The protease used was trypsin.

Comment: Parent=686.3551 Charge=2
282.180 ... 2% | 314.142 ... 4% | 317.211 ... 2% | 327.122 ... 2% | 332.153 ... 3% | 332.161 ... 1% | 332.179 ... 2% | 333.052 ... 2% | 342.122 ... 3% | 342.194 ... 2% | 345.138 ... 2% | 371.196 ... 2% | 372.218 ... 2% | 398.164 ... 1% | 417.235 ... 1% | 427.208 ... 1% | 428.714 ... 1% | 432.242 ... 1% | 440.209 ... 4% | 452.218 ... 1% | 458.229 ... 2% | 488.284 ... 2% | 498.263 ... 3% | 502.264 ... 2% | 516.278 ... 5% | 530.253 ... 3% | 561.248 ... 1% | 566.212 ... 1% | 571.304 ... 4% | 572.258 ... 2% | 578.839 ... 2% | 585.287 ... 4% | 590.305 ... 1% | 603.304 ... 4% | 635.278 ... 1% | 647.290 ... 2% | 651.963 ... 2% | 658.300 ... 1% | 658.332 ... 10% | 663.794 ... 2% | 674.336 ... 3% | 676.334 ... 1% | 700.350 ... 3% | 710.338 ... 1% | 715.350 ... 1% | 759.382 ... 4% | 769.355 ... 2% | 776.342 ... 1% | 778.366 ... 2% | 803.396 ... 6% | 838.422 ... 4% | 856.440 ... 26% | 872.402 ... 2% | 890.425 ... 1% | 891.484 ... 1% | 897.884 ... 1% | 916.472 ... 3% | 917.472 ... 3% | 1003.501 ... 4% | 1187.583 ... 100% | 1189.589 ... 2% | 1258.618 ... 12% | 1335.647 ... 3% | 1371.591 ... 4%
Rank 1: IAPSFPTPEDLGK [very high, 99%]
Molecular formula: C63H98N14O20
Matched intensity: 63%
Bonds covered: 8 of 12
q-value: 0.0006
Observed mass: 1370.696 Da
Order not shown by the fragments: P8-E9, D10-K13
Peak identities:
282.180  b3
432.242  y4
488.284  a5
498.263  b5-H2O
516.278  b5
530.253  internal PSFPT
585.287  y11-H2O 2+
658.332  y6
759.382  y7
838.422  y8-H2O
856.440  y8
1003.501  y9
1187.583  y11
1258.618  y12